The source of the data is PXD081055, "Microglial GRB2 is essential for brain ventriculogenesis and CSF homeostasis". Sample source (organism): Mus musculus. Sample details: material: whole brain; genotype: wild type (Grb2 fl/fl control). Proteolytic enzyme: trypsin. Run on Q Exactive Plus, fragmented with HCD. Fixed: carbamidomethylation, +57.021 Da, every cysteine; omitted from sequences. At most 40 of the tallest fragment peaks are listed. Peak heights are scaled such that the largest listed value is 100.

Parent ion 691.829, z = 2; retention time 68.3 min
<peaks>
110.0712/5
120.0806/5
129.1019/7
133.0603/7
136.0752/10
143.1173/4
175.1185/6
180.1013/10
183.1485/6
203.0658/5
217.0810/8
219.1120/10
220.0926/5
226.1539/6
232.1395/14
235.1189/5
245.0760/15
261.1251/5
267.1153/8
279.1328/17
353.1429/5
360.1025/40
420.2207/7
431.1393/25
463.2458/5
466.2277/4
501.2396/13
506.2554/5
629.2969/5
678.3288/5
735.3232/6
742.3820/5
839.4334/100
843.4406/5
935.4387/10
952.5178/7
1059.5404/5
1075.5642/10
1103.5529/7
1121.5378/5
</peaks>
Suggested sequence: DEDALPLQGPDGR
Reliability: 99%
Calculated monoisotopic mass: 1381.6474 Da
Backbone bonds with an ion: 9 of 12
Source protein: Receptor expression-enhancing protein 2 (Reep2, Q8VCD6)
Position in protein: 161-173
Protein's organism: Mus musculus
Neutral mass: 1381.643 Da
Residues whose order the peaks leave open: D1-E2, G9-D11
Peak identities: y8 839.43, b3 360.10, b4 431.14, b2 245.08, y2 232.14, y5 501.24, a2 217.08, y9 952.52, y8(2+) 420.22, y1 175.12, y6 629.30, y7 742.38